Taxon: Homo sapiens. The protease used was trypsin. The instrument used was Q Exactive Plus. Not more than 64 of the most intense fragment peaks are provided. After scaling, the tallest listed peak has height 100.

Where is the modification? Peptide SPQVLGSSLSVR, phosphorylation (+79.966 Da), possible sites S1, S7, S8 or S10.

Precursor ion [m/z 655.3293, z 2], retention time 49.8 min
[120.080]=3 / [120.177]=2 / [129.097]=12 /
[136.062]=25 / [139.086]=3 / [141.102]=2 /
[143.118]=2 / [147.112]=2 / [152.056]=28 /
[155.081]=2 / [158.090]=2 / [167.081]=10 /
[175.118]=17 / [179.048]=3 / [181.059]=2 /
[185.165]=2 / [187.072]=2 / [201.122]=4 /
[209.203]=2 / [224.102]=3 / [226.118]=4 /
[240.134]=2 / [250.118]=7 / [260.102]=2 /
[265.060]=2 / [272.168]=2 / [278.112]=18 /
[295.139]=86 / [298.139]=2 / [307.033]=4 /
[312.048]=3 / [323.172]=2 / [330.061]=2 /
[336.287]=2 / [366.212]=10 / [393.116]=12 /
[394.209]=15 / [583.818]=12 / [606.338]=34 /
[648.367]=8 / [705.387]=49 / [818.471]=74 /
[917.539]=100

Modification site S1, peptide S[+79.9663]PQVLGSSLSVR. Evidence: y7 at 705.387, y8 at 818.471 and y9 at 917.539. Fits S1. Does not fit S7. A fit to y7 at 705.387, y8 at 818.471 and y9 at 917.539 is obtained with S1 and not with S8. Placement on S1 fits y7 at 705.387, y8 at 818.471 and y9 at 917.539; placement on S10 does not.

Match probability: 99%
Peaks accounted for:
175.118 y1
648.367 y6
705.387 y7
818.471 y8
917.539 y9
265.060 b2
393.116 b3
158.090 y1-NH3
167.081 b2-H3PO4
295.139 b3-H3PO4
394.209 b4-H3PO4
606.338 p-H3PO4^2
201.122 SL internal
226.118 PQ internal